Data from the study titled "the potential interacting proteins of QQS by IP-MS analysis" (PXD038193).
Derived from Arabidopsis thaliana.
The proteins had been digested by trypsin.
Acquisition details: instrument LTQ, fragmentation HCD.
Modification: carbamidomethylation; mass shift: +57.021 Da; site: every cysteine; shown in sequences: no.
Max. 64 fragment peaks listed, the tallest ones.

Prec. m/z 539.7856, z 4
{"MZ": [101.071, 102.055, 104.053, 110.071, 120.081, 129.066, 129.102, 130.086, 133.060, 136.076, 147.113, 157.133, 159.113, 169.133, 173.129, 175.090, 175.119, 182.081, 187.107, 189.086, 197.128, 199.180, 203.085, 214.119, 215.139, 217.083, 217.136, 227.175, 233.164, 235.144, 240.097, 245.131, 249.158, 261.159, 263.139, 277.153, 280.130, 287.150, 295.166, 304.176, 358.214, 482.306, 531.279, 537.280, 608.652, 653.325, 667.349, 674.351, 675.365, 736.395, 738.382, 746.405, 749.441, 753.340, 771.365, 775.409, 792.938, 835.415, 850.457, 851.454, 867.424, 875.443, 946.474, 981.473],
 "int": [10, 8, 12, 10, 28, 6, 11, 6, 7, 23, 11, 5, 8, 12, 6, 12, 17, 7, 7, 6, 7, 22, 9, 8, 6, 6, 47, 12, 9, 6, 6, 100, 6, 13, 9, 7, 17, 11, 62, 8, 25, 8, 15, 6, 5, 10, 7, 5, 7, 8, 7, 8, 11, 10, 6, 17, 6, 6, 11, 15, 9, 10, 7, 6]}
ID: VSEQQLNQLEHTPQHLVR - high
Mods: none; Elemental formula: C92H150N30O30; Error: -0.1 ppm; Matched intensity: 10%; Bond coverage: 5 of 17; Precursor neutral mass: 2155.113 Da
Labelled peaks: immonium Q 101.071; immonium E 102.055; immonium H 110.071; a(2) 159.113; y(1) 175.119; b(2) 187.107; y(12)++ 736.395; y(6) 749.441; y(13)++ 792.938